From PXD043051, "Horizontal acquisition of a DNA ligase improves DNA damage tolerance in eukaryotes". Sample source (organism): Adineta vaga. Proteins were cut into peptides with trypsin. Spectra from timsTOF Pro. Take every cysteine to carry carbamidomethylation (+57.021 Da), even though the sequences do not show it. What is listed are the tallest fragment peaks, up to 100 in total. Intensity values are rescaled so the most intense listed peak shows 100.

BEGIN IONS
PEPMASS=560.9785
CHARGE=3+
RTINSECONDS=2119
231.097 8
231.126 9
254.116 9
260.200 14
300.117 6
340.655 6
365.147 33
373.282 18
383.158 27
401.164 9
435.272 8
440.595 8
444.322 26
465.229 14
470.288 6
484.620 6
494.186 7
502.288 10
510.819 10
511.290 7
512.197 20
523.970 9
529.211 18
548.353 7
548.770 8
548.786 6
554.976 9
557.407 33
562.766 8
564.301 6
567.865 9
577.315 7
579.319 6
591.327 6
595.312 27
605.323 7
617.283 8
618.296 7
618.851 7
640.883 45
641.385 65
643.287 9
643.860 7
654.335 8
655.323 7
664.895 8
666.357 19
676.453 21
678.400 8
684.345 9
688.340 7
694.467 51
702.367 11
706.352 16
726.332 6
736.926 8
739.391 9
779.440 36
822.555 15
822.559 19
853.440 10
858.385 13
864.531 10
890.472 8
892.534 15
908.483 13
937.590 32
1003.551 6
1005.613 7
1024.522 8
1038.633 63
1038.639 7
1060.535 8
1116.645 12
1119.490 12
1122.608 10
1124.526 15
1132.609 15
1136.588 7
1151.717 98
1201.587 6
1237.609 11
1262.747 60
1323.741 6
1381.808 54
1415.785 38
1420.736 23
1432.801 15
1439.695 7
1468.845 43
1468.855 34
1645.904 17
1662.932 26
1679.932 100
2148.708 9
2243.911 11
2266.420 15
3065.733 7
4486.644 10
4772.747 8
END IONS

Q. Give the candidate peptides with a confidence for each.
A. {"(pyro)-QTSTELTDKHIALLK": "confident"}

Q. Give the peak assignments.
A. internal TE (231.097), y(2) (260.200), b(3) (300.117), y(3) (373.282), b(4)-H2O (383.158), b(4) (401.164), internal HIAL (435.272), y(4) (444.322), y(9)-H2O 2+ (510.819), b(5)-H2O (512.197), y(14) 3+ (523.970), p-H2O 3+ (554.976), y(5) (557.407), b(10) 2+ (562.766), y(11) 2+ (640.883), y(11) 2+ isotope (641.385), b(6) (643.287), y(6) (694.467), b(13)-H2O 2+ (702.367), b(7)-H2O (726.332), y(7) (822.555), y(8) (937.590), y(9) (1038.633), b(10) (1124.526), y(10) (1151.717), b(11) (1237.609), y(11)-H2O (1262.747), y(12) (1381.808), y(13) (1468.845)